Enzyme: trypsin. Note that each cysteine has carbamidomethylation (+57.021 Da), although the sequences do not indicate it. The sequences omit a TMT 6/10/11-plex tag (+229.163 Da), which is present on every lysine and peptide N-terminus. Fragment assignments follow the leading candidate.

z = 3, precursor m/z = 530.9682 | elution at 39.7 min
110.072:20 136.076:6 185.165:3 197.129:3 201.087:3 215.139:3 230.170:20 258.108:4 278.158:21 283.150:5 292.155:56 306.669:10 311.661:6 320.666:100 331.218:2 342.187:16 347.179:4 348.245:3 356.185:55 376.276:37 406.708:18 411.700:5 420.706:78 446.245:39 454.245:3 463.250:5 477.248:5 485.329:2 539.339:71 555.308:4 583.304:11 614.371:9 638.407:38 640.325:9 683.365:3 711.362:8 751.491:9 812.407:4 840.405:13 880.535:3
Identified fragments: 110.072 Imm-H, 136.076 Imm-Y, 201.087 int. AE, 230.170 cleaved tag, 258.108 int. GAE, 283.150 b3-H2O^2, 292.155 b3^2, 311.661 b4-H2O^2, 320.666 b4^2, 331.218 b1, 347.179 b5-H2O^2, 356.185 b5^2, 376.276 y1, 411.700 b6-H2O^2, 420.706 b6^2, 446.245 b2, 477.248 b7^2, 539.339 y2, 555.308 a3, 583.304 b3, 638.407 y3, 640.325 b4, 683.365 a5, 711.362 b5, 751.491 y4, 812.407 a6, 840.405 b6, 880.535 y5
Top candidate: TDHGAEIVYK 99%
Modifications: only the fixed ones
Molecular formula: C66[13C]8H117N15[15N]2O21
Calculated mass: 1589.8819 Da
Precursor error: +0.5 ppm
Bonds covered: 9 of 9
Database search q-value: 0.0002
Protein match: Microtubule-associated protein tau (MAPT, P10636)
Protein's organism: Homo sapiens
Measured neutral mass: 1589.883 Da
Residues the ladder does not order: none